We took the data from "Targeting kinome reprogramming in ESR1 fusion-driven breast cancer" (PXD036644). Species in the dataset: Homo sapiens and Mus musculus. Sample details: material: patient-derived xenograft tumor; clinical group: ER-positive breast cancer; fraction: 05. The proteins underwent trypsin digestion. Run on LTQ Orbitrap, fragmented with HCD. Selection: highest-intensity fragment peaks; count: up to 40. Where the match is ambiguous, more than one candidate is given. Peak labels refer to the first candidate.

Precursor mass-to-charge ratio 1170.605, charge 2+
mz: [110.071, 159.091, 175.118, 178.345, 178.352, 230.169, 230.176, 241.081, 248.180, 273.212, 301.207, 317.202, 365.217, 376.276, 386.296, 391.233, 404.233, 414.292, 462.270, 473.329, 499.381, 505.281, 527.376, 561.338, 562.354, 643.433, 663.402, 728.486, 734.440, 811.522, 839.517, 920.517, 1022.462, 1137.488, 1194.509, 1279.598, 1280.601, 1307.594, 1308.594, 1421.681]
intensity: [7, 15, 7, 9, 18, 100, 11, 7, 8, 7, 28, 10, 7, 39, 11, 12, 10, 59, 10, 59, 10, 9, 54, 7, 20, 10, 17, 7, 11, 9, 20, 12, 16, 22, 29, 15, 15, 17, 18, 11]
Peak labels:
159.091  W immonium
230.169  cleaved tag
317.202  b1
376.276  y1
404.233  b2
505.281  b3
562.354  y2
663.402  y3
734.440  y4
920.517  y5
1022.462  b8
1137.488  b9
1194.509  b10
1279.598  a11
1280.601  a11 M+1
1307.594  b11
1308.594  b11 M+1
Peptide call: [TMT6plex]-SSTTN[Ammonia-loss]GFDDGIIWATWK[TMT6plex]
Estimated confidence: 0.35
Also possible: other (confidence 0.65)